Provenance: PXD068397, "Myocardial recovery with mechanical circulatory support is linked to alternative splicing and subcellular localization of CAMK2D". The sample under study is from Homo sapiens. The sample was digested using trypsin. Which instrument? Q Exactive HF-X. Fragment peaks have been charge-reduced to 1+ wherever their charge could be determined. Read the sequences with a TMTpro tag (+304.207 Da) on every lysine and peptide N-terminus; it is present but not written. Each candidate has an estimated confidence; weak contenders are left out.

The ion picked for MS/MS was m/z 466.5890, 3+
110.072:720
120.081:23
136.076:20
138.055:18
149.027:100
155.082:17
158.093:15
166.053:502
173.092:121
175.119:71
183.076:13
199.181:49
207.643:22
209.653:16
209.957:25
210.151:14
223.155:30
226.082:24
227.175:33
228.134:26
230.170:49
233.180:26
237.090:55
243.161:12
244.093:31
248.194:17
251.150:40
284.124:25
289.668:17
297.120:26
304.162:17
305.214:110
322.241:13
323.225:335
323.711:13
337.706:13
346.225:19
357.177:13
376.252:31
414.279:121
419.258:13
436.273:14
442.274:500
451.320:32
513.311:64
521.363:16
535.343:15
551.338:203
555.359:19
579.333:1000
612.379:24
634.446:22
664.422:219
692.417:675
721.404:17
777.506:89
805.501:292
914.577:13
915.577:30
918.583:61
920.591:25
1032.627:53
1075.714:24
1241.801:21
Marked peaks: [(166.053, "y1"), (237.090, "y2"), (442.274, "b1"), (579.333, "b2"), (692.417, "b3"), (805.501, "b4"), (918.583, "b5"), (1032.627, "b6"), (173.092, "y2-64"), (337.706, "b3-18^2"), (414.279, "a1"), (551.338, "a2"), (664.422, "a3"), (777.506, "a4"), (199.181, "int(LI-28)"), (223.155, "int(HL-28)"), (226.082, "int(NE-18)"), (227.175, "int(LI)"), (228.134, "int(IN)"), (244.093, "int(NE)"), (251.150, "int(HL)"), (357.177, "int(INE)"), (110.072, "immonium H"), (305.214, "cleaved tag")]
Rank 1: HHLIINEAM[Oxidation] [99%]
Mods: oxidation on M9 | Molecular formula: C55[13C]7H101N15[15N]2O17S | Calculated mass: 1396.7458 Da | Mass error: -0.4 ppm | From protein: Myosin-binding protein C, cardiac-type (MYBPC3, Q14896) | Residues: 510-518 | Observed mass: 1396.745 Da | Specificity: one end was not made by the enzyme